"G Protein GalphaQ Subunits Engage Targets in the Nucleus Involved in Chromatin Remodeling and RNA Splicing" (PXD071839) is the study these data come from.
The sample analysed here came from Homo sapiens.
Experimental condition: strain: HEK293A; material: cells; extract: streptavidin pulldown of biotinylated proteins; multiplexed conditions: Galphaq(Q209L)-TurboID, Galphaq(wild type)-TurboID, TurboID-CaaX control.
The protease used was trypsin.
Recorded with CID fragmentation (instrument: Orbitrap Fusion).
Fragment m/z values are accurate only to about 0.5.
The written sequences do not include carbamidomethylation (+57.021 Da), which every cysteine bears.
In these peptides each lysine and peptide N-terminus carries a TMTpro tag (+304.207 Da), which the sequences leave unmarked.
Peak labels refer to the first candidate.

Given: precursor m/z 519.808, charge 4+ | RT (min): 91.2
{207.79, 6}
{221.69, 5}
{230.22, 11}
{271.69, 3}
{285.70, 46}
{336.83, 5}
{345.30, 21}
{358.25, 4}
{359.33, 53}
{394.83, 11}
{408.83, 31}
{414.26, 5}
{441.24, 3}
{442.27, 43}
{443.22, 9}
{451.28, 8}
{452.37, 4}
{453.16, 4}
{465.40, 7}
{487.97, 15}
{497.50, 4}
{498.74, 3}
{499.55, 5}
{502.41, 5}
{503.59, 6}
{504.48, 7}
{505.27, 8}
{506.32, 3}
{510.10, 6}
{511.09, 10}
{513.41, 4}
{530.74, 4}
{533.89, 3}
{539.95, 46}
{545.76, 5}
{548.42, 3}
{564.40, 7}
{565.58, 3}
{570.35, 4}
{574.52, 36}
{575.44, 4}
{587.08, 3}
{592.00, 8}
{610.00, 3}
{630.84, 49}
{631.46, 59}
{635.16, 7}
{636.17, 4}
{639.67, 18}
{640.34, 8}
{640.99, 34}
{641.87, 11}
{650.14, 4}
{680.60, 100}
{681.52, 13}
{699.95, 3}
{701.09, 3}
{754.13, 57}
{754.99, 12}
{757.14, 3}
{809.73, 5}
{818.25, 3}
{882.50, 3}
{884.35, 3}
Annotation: 285.70 b2^2+, 359.33 b3^2+, 408.83 b4^2+, 414.26 a1, 442.27 b1, 443.22 b1 M+1, 451.28 y1, 564.40 y2, 565.58 y2 M+1, 570.35 b2, 574.52 y7^2+, 630.84 y8^2+, 680.60 y9^2+, 754.13 y10^2+
Match: HQFVLSRPQDLK
Conf.: 0.99
Mods: only the fixed ones | Share of listed intensity explained: 51% | Bonds covered: 7 of 11 | Organism: Homo sapiens | Residues the ladder does not order: S6-D10